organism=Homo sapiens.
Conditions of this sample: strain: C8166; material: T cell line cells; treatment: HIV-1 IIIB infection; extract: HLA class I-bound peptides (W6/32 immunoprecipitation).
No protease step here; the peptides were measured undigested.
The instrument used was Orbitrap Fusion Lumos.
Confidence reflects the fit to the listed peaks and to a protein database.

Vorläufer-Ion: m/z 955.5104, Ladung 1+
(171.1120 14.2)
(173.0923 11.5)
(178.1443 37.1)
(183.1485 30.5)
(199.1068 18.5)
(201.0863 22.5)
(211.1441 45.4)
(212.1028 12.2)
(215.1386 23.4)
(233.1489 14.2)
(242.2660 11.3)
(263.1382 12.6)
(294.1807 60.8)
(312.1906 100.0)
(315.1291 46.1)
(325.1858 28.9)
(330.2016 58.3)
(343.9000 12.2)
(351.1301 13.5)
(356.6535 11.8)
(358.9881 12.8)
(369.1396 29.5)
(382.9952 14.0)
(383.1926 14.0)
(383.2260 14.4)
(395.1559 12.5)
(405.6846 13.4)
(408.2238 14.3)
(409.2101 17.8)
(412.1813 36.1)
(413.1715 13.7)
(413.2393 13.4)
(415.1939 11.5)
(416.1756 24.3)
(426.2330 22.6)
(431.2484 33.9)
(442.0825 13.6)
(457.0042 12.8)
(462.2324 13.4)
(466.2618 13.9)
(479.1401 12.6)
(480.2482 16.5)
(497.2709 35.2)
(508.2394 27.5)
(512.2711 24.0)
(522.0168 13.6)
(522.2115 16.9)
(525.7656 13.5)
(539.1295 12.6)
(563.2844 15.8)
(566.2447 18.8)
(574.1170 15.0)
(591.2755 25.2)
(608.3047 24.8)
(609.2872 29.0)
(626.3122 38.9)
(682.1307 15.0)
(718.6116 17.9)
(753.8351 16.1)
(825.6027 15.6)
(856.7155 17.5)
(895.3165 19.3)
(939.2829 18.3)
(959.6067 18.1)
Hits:
- AENPLTPTL, 99%
Elemental formula: C42H70N10O15
Calculated mass: 954.5022 Da
Error: +1.0 ppm
Matched intensity: 38%
Cleavages seen: 6 of 8
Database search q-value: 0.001
Source protein: Methylcytosine dioxygenase TET3 (TET3, O43151)
Position in protein: 787-795
Protein's organism: Homo sapiens
Measured neutral mass: 954.503 Da
Order not fixed by the main ion series: A1-E2, T8-L9
Annotation:
233.15	y_2 +TL
330.20	y_3 +P
431.25	y_4 +T
201.09	b_2 +AE
315.13	b_3 +N
412.18	b_4 +P
626.31	b_6 +LT
215.14	y_2-H2O
312.19	y_3-H2O
413.24	y_4-H2O
395.16	b_4-NH3
508.24	b_5-NH3
608.30	b_6-H2O
609.29	b_6-NH3
173.09	a_2
325.19	internal-NPL
426.23	internal-NPLT